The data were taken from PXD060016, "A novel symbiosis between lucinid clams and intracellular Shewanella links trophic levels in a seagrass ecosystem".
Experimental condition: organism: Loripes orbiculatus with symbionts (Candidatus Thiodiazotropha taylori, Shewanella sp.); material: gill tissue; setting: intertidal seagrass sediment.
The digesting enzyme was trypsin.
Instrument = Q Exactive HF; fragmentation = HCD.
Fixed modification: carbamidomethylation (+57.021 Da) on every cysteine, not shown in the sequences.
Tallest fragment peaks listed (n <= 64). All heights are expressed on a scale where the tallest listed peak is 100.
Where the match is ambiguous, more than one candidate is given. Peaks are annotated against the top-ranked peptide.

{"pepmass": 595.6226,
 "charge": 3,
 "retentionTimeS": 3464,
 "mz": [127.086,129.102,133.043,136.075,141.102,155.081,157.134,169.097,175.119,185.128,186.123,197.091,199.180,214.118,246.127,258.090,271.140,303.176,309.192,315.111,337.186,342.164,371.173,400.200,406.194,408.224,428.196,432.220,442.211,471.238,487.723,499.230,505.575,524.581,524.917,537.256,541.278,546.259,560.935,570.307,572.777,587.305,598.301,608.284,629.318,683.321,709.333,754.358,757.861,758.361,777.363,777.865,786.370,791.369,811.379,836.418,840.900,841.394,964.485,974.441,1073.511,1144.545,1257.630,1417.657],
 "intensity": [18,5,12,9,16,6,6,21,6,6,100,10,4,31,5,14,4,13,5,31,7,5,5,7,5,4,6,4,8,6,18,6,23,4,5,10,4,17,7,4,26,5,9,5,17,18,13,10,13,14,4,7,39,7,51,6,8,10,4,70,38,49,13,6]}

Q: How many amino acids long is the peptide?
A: Residue count: 16.

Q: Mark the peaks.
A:
175.119 → y1
303.176 → y2
432.220 → y3
546.259 → y4
683.321 → y5
342.164 → y5(2+)
754.358 → y6
811.379 → y7
406.194 → y7(2+)
974.441 → y8
487.723 → y8(2+)
1073.511 → y9
537.256 → y9(2+)
1144.545 → y10
572.777 → y10(2+)
1257.630 → y11
629.318 → y11(2+)
1417.657 → y12
709.333 → y12(2+)
757.861 → y13(2+)
505.575 → y13(3+)
786.370 → y14(2+)
524.581 → y14(3+)
214.118 → b2
271.140 → b3
777.363 → y14-H2O(2+)
777.865 → y14-NH3(2+)
197.091 → b2-NH3
186.123 → a2
127.086 → int GP-CO
155.081 → int GP
157.134 → int IA-CO
185.128 → int IA
258.090 → int PC
315.111 → int GPC
371.173 → int PCI
428.196 → int GPCI
442.211 → int PCIA
541.278 → int PCIAV
133.043 → imm(C(cam))
136.075 → imm(Y)
524.917 → y14(3+) M+1
758.361 → y13(2+) M+1

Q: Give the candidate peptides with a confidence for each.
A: NVGPCIAVYGAHNEQR
Estimated probability: 99%